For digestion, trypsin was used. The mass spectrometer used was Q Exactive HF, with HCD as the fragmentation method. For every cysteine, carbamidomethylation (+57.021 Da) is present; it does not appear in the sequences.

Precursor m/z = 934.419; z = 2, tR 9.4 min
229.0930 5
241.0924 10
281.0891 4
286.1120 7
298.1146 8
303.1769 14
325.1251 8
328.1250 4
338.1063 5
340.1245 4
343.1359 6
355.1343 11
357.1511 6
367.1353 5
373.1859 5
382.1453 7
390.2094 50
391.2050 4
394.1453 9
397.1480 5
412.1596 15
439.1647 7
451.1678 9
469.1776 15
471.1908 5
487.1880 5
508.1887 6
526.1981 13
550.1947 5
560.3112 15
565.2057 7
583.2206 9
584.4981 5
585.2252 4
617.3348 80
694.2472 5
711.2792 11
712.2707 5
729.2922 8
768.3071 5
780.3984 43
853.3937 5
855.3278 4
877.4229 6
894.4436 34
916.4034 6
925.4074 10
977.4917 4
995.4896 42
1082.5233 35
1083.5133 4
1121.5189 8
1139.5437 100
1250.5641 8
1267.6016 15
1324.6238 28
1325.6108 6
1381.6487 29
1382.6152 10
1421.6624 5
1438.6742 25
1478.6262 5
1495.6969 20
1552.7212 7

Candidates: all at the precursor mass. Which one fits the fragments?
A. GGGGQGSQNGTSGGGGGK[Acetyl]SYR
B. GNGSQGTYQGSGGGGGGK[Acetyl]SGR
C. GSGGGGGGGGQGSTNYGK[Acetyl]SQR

Option C: GSGGGGGGGGQGSTNYGK[Acetyl]SQR. Ion types: b and y; matched: 2 for A, 2 for B and 18 for C.

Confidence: 0.99
Ions assigned:
y2 +QR 303.18
y3 +S 390.21
y4 +K[Acetyl] 560.31
y5 +G 617.33
y6 +Y 780.40
y7 +N 894.44
y8 +T 995.49
y9 +S 1082.52
y10 +G 1139.54
y11 +Q 1267.60
y12 +G 1324.62
y13 +G 1381.65
y14 +G 1438.67
y15 +G 1495.70
y16 +G 1552.72
b8 487.19
b11 +GGQ 729.29
b18 1478.63
y3-NH3 373.19
y7-NH3 877.42
y11-NH3 1250.56
y19-H2O 2+ 853.39
b4-H2O 241.09
b5-H2O 298.11
b6-H2O 355.13
b7-H2O 412.16
b8-H2O 469.18
b9-H2O 526.20
b10-H2O 583.22
b11-H2O 711.28
b11-NH3 712.27
b12-H2O 768.31
b13-H2O 855.33
p-H2O 2+ 925.41
GGGG internal 229.09